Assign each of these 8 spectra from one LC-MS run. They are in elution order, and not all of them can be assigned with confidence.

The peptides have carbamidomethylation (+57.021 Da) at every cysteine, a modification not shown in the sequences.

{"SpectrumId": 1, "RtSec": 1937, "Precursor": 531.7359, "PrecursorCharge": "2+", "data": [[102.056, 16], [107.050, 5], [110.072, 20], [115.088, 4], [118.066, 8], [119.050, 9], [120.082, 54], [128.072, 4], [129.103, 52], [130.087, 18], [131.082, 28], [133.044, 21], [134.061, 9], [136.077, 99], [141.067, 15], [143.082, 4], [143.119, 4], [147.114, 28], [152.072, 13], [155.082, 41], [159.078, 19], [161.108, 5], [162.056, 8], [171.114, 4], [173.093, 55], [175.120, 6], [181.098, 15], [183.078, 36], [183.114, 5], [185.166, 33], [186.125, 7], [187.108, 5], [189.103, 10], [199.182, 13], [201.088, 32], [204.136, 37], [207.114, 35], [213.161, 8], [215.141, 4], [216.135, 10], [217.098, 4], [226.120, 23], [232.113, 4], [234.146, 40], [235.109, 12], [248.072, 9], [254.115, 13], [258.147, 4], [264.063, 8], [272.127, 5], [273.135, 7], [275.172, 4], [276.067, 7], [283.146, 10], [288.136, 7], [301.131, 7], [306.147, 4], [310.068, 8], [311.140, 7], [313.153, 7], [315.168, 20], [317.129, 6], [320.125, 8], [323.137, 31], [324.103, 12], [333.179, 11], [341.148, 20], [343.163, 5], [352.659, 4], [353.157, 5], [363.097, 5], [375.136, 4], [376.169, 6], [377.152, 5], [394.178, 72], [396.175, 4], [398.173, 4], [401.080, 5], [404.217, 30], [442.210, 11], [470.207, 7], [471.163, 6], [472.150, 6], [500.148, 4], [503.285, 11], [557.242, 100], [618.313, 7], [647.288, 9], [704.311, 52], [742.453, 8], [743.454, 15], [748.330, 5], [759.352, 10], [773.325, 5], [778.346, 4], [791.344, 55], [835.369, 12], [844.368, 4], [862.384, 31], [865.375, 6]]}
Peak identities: y1 +K at 147.114, y2 +S at 234.146, y3 +C at 394.178, y4 +Y at 557.242, y5 +F at 704.311, y5^2+ at 352.659, y6 +S at 791.344, y6^2+ at 396.175, y7 +A at 862.384, b2 +Q[+0.9840]A at 201.088, b3 +A at 272.127, y1-H2O at 129.103, y1-NH3 at 130.087, y2-H2O at 216.135, y3-H2O at 376.169, y3-NH3 at 377.152, y7-H2O at 844.368, b2-H2O at 183.078, b3-H2O at 254.115, b4-H2O at 341.148, a1 at 102.056, a2 at 173.093, internal AA-CO at 115.088, internal AS-CO at 131.082, internal AS-H2O at 141.067, internal AA at 143.082, internal AS at 159.078, internal SF-CO at 207.114, internal SF-H2O at 217.098, internal SF at 235.109, internal CS at 248.072, internal FY-CO at 283.146, internal ASF-H2O at 288.136, internal ASF at 306.147, internal FY at 311.140, internal YC at 324.103, internal SFY at 398.173, immonium F at 120.082, immonium C(cam) at 133.044, immonium Y at 136.077
Proposed peptides:
1. Q[+0.9840]AASFYCSK (99%)
Modifications: deamidation on Q1
Bond coverage: 7 of 8

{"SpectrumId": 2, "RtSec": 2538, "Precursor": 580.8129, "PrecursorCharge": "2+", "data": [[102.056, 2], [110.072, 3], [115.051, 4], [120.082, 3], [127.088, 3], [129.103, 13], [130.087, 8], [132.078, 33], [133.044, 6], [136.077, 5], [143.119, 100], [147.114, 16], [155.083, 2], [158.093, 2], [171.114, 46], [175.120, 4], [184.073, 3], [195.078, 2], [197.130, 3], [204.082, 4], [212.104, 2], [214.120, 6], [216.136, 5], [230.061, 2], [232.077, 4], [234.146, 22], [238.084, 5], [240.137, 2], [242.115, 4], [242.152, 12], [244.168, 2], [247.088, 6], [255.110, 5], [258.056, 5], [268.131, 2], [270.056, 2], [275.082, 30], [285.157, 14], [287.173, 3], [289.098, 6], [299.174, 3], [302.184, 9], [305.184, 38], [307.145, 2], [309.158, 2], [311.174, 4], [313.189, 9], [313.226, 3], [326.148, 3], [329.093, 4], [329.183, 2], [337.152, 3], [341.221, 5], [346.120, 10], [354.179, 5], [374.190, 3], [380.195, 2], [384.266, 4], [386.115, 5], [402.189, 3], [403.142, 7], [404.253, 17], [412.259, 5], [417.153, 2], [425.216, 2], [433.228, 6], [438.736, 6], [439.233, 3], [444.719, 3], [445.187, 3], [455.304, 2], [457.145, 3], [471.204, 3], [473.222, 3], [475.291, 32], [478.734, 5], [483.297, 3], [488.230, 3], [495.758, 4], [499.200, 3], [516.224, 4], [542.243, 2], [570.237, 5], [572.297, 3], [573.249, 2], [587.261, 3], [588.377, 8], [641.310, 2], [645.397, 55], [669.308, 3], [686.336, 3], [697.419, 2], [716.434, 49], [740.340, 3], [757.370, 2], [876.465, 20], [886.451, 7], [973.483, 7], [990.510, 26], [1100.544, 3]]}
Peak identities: y1 +K at 147.114, y2 +S at 234.146, y3 +A at 305.184, y4 +V at 404.253, y5 +A at 475.291, y6 +I at 588.377, y7 +G at 645.397, y8 +A at 716.434, y9 +C at 876.465, y9^2+ at 438.736, y10 +N at 990.510, y10^2+ at 495.758, b2 +AV at 171.114, b3 +N at 285.157, b4 +C at 445.187, b5 +A at 516.224, b6 +G at 573.249, b7 +I at 686.336, b8 +A at 757.370, y1-H2O at 129.103, y1-NH3 at 130.087, y2-H2O at 216.136, y3-H2O at 287.173, y10-NH3 at 973.483, b3-NH3 at 268.131, b5-NH3 at 499.200, b7-NH3 at 669.308, b8-NH3 at 740.340, a2 at 143.119, a5 at 488.230, precursor-NH3^2+ at 572.297, internal CA-CO at 204.082, internal VN at 214.120, internal CA at 232.077, internal AGI at 242.152, internal NC-CO at 247.088, internal NC at 275.082, internal CAG at 289.098, internal AGIA at 313.189, internal AVAS at 329.183, internal GIAV at 341.221, internal NCA at 346.120, internal NCAG at 403.142, immonium C(cam) at 133.044
Proposed peptides:
1. AVNCAGIAVASK (99%)
Modifications: only the fixed ones
Bond coverage: 10 of 11
Organism: Homo sapiens

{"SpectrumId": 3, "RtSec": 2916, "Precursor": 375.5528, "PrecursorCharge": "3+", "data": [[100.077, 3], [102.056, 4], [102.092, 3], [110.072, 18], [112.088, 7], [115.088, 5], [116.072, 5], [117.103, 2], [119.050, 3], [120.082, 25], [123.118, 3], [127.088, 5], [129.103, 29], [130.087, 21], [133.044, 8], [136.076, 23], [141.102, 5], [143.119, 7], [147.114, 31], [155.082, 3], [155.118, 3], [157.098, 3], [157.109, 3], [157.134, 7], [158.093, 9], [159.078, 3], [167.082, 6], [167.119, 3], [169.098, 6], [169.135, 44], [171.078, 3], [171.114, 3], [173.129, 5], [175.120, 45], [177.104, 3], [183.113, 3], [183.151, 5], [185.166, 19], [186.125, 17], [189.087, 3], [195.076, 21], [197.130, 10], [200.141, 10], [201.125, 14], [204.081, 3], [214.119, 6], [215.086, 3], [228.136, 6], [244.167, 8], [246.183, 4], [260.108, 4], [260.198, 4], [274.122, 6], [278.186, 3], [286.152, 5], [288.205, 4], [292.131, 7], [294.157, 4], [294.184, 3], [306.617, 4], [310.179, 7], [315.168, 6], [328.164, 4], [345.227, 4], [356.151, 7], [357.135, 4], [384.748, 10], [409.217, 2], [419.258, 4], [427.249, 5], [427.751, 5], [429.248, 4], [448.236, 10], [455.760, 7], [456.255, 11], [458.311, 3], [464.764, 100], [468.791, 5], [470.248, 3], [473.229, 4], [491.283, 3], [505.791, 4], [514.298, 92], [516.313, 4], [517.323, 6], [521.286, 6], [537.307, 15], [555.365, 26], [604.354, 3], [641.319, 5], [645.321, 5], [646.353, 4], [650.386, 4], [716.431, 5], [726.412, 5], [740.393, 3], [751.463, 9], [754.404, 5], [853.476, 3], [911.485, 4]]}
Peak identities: y1 +R at 175.120, y2 +I at 288.205, y3 +G at 345.227, y4 +L at 458.311, y5 +P at 555.365, y5^2+ at 278.186, y7^2+ +GR at 384.748, y8^2+ +C at 464.764, y8^3+ at 310.179, y9^2+ +V at 514.298, b2 +PV at 197.130, y1-H2O at 157.109, y1-NH3 at 158.093, y7-NH3 at 751.463, y8-NH3^2+ at 456.255, a2 at 169.135, internal LG-CO at 143.119, internal LG at 171.114, internal VC at 260.108, internal VCGR at 473.229, immonium R-NH3 at 112.088, immonium C(cam) at 133.044
Proposed peptides:
1. PVCGRPLGIR (99%)
Modifications: only the fixed ones
Bond coverage: 8 of 9
Organism: Homo sapiens

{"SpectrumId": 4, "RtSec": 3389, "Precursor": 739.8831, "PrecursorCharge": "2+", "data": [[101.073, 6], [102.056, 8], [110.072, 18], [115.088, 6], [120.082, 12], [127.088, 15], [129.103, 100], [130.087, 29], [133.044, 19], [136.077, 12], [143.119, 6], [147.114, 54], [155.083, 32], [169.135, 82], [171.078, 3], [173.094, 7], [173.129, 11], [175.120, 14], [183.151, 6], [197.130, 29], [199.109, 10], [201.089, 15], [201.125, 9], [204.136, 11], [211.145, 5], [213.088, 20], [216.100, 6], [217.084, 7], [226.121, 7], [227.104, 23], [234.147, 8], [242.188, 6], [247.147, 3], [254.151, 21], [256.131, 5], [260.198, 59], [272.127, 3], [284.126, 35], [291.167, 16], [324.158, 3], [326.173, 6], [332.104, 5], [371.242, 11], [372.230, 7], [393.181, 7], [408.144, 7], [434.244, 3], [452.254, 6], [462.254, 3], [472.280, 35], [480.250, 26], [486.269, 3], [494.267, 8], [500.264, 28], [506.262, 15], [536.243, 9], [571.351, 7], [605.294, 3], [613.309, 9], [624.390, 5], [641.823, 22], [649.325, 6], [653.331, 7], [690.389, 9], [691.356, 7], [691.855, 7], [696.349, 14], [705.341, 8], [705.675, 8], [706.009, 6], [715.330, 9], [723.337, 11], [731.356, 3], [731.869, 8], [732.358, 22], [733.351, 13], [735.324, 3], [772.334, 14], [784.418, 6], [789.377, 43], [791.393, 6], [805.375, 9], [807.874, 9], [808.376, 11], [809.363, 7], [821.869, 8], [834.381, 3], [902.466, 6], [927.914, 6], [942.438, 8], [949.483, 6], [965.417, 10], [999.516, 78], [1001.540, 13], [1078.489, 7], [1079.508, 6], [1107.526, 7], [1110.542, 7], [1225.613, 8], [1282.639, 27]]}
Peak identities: y1 +K at 147.114, y2 +G at 204.136, y3 +S at 291.167, y5 +SQ at 506.262, y7 +PE at 732.358, y8 +G at 789.377, y9 +L at 902.466, y10 +P at 999.516, y10^2+ at 500.264, y12 +PE at 1225.613, y12^2+ at 613.309, y13 +G at 1282.639, y13^2+ at 641.823, y14^2+ +V at 691.356, b2 +PV at 197.130, b3 +G at 254.151, b5 +PE at 480.250, b7 +PL at 690.389, y1-H2O at 129.103, y1-NH3 at 130.087, y7-NH3 at 715.330, y11-H2O at 1110.542, a2 at 169.135, a5 at 452.254, internal GP-CO at 127.088, internal GP at 155.083, internal PL-CO at 183.151, internal PE-CO at 199.109, internal PL at 211.145, internal SQ at 216.100, internal ES at 217.084, internal PE at 227.104, internal GPE at 284.126, internal PEP at 324.158, internal PEPLG at 494.267, immonium Q at 101.073, immonium E at 102.056, y14^2+ iso1 at 691.855
Proposed peptides:
1. PVGPEPLGPESQSGK (99%)
Modifications: none
Bond coverage: 11 of 14
Organism: Homo sapiens

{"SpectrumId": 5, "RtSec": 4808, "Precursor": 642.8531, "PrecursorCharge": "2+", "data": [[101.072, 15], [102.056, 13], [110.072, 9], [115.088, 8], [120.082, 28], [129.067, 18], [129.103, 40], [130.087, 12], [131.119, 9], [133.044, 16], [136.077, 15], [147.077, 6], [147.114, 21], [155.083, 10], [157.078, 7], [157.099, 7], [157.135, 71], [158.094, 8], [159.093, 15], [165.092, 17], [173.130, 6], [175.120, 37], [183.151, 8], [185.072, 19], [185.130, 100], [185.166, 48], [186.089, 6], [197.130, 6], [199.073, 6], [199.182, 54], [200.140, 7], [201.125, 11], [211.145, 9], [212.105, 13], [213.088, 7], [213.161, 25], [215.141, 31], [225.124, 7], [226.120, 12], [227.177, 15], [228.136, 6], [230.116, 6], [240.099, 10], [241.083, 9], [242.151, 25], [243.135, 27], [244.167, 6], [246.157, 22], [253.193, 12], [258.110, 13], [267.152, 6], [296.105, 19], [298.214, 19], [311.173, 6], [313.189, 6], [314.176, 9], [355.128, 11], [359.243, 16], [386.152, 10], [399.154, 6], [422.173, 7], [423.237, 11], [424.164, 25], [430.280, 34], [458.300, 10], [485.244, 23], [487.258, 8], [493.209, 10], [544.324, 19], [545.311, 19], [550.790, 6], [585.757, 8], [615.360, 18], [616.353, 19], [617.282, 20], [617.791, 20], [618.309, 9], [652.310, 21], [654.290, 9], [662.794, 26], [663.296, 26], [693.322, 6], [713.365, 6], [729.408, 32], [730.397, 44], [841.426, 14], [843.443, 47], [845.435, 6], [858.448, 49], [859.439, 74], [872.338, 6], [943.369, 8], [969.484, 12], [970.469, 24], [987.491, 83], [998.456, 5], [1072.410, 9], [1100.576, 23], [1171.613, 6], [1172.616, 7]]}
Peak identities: y1 +R at 175.120, y2 +A at 246.157, y3 +L at 359.243, y4 +A at 430.280, y5 +N at 544.324, y6 +A at 615.360, y8 +EN[+0.9840] at 859.439, y9 +Q at 987.491, y10 +I at 1100.576, y10^2+ at 550.790, y11 +A at 1171.613, b2 +LA at 185.130, b3 +I at 298.214, y1-NH3 at 158.094, y7-NH3 at 713.365, y8-H2O at 841.426, y9-H2O at 969.484, y9-NH3 at 970.469, y9-H2O^2+ at 485.244, a2 at 157.135, internal AIQ at 313.189, immonium Q at 101.072, immonium E at 102.056, y11 iso1 at 1172.616
Proposed peptides:
1. LAIQEN[+0.9840]ANALAR (65%)
2. LAIQENAN[+0.9840]ALAR (20%)
3. LAIQ[+0.9840]ENANALAR (10%)
Organism: Homo sapiens

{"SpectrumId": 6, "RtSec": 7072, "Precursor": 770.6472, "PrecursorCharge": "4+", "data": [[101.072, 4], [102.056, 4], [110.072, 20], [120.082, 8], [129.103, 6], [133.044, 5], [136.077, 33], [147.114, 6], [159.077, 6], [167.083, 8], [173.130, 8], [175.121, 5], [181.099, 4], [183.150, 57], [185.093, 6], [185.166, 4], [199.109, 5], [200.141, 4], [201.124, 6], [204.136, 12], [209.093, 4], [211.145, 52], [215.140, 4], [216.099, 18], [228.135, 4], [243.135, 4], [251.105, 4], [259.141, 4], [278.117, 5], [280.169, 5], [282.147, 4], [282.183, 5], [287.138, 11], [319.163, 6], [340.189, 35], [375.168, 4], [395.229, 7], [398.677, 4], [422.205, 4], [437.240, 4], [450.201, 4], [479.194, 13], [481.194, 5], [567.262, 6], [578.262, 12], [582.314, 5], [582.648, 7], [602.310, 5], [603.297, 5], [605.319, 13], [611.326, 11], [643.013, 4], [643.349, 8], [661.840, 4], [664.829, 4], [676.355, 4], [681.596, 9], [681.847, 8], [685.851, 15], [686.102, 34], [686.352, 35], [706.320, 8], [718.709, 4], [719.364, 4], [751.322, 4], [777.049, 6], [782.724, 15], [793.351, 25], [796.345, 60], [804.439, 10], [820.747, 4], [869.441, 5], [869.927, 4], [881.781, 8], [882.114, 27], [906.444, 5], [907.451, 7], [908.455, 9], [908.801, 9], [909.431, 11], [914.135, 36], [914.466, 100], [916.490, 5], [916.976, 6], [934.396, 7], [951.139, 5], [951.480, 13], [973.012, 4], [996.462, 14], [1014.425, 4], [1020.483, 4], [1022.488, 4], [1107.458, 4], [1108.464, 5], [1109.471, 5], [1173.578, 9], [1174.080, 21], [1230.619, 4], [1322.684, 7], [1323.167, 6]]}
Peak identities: y1 +R at 175.121, y6 at 796.345, y6^2+ at 398.677, y7 +I at 909.431, y8 +S at 996.462, y9^2+ +H at 567.262, y16^2+ at 869.927, y22^2+ at 1173.578, y22^3+ at 782.724, y25^3+ +PSL at 881.781, y26^3+ +P at 914.135, y26^4+ at 685.851, b2 +PL at 211.145, b3 +E at 340.189, b4 +P at 437.240, a2 at 183.150, internal PPS at 282.147, internal LPA at 282.183, internal PYN at 375.168, internal PPSL at 395.229, immonium E at 102.056, immonium H at 110.072, immonium C(cam) at 133.044, immonium Y at 136.077, y26^4+ iso1 at 686.102, y26^4+ iso2 at 686.352, y26^3+ iso1 at 914.466, y22^2+ iso1 at 1174.080
Proposed peptides:
1. PLEPPSLPAERPGPPTPAAAHSIPYNSCR (90%)
Modifications: only the fixed ones
Bond coverage: 10 of 28
Organism: Homo sapiens

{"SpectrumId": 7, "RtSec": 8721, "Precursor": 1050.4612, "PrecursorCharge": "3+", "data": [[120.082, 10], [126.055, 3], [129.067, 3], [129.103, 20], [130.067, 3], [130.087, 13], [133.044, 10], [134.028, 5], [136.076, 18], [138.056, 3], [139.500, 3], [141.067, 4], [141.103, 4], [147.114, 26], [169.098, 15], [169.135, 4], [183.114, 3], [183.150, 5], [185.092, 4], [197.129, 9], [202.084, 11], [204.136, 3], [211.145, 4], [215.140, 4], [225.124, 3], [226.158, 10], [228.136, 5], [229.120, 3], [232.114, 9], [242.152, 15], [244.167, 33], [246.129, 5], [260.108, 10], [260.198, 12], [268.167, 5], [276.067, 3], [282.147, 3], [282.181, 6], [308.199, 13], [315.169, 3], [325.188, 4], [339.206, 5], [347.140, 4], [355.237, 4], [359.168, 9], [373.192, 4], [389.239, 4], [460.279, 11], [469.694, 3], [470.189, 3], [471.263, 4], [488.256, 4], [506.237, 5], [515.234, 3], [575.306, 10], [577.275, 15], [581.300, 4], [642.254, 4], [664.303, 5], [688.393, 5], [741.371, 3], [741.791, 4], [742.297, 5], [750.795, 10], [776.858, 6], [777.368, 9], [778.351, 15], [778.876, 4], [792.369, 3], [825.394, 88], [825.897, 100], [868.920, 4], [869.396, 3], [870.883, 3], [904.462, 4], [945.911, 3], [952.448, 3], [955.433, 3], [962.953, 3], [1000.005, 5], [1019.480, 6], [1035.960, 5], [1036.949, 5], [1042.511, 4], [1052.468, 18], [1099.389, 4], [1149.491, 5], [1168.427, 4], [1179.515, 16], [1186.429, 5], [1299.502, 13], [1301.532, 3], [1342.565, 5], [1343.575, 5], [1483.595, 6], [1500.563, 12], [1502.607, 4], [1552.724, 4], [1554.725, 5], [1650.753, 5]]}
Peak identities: y1 +K at 147.114, y2 +L at 260.198, y3 +E at 389.239, y4 +A at 460.279, y5 +D at 575.306, y6 +I at 688.393, y8 +SE at 904.462, y9 +D at 1019.480, y10 +C at 1179.515, y11 +Y at 1342.565, y13 +PL at 1552.724, y13^2+ at 776.858, y14^2+ +P at 825.394, y15^2+ +S at 868.920, b3 +RSD at 359.168, b4 +F at 506.237, b5 +A at 577.275, b6 +S at 664.303, b8^2+ +N[+0.9840]C at 470.189, b9 +C at 1099.389, b10 +S at 1186.429, b11 +I at 1299.502, b13 +NS at 1500.563, b13^2+ at 750.795, y1-H2O at 129.103, y1-NH3 at 130.087, b10-H2O at 1168.427, b13-H2O^2+ at 741.791, b13-NH3^2+ at 742.297, internal SPP at 282.147, internal PPL at 308.199, internal SIN at 315.169, internal PPLY at 471.263, immonium F at 120.082, immonium C(cam) at 133.044, immonium Y at 136.076, y14^2+ iso1 at 825.897, y11 iso1 at 1343.575
Proposed peptides:
1. RSDFASN[+0.9840]CCSINSPPLYCDSEIDAELK (98%)
Modifications: deamidation on N7
Bond coverage: 21 of 26

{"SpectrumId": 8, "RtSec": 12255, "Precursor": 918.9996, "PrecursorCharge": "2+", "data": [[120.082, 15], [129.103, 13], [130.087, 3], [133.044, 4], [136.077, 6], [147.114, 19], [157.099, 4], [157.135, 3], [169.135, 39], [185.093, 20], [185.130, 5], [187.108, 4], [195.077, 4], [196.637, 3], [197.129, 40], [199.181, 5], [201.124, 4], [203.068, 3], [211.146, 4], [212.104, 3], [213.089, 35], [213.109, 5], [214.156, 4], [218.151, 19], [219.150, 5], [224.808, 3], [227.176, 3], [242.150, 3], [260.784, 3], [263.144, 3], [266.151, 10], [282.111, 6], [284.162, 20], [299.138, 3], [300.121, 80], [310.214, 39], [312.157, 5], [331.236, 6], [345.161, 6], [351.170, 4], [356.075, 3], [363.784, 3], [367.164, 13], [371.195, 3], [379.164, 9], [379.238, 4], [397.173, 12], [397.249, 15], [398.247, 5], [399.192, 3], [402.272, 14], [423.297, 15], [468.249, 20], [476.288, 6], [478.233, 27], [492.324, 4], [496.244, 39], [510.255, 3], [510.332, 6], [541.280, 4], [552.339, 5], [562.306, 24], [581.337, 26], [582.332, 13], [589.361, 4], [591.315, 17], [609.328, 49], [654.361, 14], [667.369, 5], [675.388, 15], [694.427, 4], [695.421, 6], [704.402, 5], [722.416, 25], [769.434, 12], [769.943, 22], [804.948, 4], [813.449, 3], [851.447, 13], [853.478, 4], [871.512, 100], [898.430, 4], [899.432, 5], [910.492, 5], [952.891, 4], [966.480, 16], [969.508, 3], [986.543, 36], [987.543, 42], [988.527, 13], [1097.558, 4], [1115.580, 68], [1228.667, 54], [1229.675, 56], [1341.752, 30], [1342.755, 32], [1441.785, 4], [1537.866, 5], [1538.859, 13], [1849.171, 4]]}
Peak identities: y1 +K at 147.114, y2 +A at 218.151, y3 +L at 331.236, y4 +A at 402.272, y5 +C at 562.306, y6 +L at 675.388, y8 +PV at 871.512, y9 +D at 986.543, y10 +E at 1115.580, y11 +L at 1228.667, y12 +L at 1341.752, y14 +PV at 1537.866, y14^2+ at 769.434, b2 +PN[+0.9840] at 213.089, b3 +S at 300.121, b4 +P at 397.173, b5 +V at 496.244, b6 +L at 609.328, b7 +L at 722.416, b8 +E at 851.447, b9 +D at 966.480, y1-H2O at 129.103, y1-NH3 at 130.087, y2-NH3 at 201.124, y9-NH3 at 969.508, y10-H2O at 1097.558, b2-H2O at 195.077, b3-H2O at 282.111, b4-H2O at 379.164, b5-H2O at 478.233, b6-H2O at 591.315, b7-H2O at 704.402, a2 at 185.093, a5 at 468.249, a6 at 581.337, precursor-NH3^2+ at 910.492, internal AL-CO at 157.135, internal PV-CO at 169.135, internal AL at 185.130, internal PV at 197.129, internal LL-CO at 199.181, internal N[+0.9840]S at 203.068, internal LL at 227.176, internal SPV-H2O at 266.151, internal SPV at 284.162, internal PVL at 310.214, internal DPV at 312.157, internal LCA at 345.161, internal SPVL at 397.249, internal N[+0.9840]SPV at 399.192, internal PVLL at 423.297, internal PVLCA at 541.280, internal PVLLE at 552.339, internal PVLLED at 667.369, immonium C(cam) at 133.044, y9 iso1 at 987.543, y11 iso1 at 1229.675, y12 iso1 at 1342.755
Proposed peptides:
1. PN[+0.9840]SPVLLEDPVLCALAK (99%)
Modifications: deamidation on N2
Bond coverage: 14 of 16

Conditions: The biological source of the sample is Homo sapiens. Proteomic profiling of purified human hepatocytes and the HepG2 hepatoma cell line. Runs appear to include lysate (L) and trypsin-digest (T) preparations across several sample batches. Conditions of this sample: method: Q Exactive, LC-MS/MS. Fragmentation by HCD.